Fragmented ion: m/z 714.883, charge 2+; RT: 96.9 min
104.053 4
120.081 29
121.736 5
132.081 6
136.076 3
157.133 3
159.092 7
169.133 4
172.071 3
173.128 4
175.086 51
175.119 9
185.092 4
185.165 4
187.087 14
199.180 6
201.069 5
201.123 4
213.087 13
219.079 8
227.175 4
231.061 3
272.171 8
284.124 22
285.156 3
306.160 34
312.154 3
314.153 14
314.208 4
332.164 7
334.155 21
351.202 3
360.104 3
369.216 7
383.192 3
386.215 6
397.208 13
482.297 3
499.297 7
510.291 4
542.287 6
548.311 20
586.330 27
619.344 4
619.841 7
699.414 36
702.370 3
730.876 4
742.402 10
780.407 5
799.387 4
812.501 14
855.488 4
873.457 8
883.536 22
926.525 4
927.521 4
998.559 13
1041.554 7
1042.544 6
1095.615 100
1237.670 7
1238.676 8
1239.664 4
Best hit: FWPDALLSLNPR, probability 0.99
Mods: none
Elemental formula: C68H101N17O17
Share of listed intensity explained: 63%
Source protein: DEAD/DEAH box helicase domain protein (Pden_1527, A1B283)
Precursor neutral mass: 1427.751 Da
Order not shown by the fragments: F1-W2
Fragment assignments: 120.081 -> immonium F, 159.092 -> immonium W, 173.128 -> int LS-CO, 175.119 -> y1, 185.092 -> int PD-CO, 199.180 -> int LL-CO, 201.123 -> int LS, 213.087 -> int PD, 227.175 -> int LL, 272.171 -> y2, 284.124 -> int PDA, 306.160 -> a2, 314.208 -> int LLS, 334.155 -> b2, 386.215 -> y3, 397.208 -> int PDAL, 499.297 -> y4, 510.291 -> int PDALL, 548.311 -> y10 2+, 586.330 -> y5, 699.414 -> y6, 812.501 -> y7, 883.536 -> y8, 998.559 -> y9, 1095.615 -> y10

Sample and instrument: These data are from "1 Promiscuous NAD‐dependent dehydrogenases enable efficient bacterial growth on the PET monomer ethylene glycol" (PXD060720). Species: Paracoccus denitrificans SD1. Conditions of this sample: material: cells. Enzymatic digestion was performed using trypsin. Recorded with HCD fragmentation (instrument: Orbitrap Exploris 480).